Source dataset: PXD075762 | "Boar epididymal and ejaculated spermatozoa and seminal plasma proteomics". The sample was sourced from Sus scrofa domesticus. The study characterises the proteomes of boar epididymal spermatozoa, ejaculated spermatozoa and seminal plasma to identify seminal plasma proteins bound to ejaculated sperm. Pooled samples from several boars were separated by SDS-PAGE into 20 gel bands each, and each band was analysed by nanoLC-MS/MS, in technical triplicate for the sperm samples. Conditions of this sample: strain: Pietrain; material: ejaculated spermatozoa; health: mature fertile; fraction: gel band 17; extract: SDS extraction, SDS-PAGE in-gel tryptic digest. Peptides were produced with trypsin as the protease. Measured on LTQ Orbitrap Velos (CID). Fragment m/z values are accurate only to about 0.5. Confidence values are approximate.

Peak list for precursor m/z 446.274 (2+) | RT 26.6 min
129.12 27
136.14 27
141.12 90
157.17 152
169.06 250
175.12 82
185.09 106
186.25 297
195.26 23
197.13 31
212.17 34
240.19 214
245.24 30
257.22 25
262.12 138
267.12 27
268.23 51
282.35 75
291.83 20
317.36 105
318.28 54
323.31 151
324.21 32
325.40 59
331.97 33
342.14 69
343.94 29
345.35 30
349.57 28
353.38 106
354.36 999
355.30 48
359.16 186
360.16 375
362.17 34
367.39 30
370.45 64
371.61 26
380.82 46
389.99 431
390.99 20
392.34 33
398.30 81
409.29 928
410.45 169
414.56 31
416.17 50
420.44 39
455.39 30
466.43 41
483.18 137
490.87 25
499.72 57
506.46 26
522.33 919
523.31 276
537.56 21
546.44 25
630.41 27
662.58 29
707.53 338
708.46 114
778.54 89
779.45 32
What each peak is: y(1) (175.12), y(2) (262.12), y(3) (409.29), y(4) (522.33), y(5) (707.53), y(5)++ (354.36), y(6) (778.54), y(6)++ (389.99), b(2) (185.09), b(3) (370.45), b(4) (483.18), b(5) (630.41), b(3)-NH3 (353.38), a(2) or y(1)-H2O (157.17), y(3) 13C (410.45), y(4) 13C (523.31), y(5) 13C (708.46), y(6) 13C (779.45)
First choice: LAK[Carbamidomethyl]IFSR
Match confidence: fairly confident
Runners-up: nothing close
Mods: carbamidomethylation on K3; Calculated monoisotopic mass: 890.5338 Da; Backbone bonds with an ion: 6 of 6; Protein match: Lysozyme-like protein 1 (LOC100517051, A0A8D0UA14); Location: 27-33; Precursor neutral mass: 890.533 Da; Order not fixed by the main ion series: none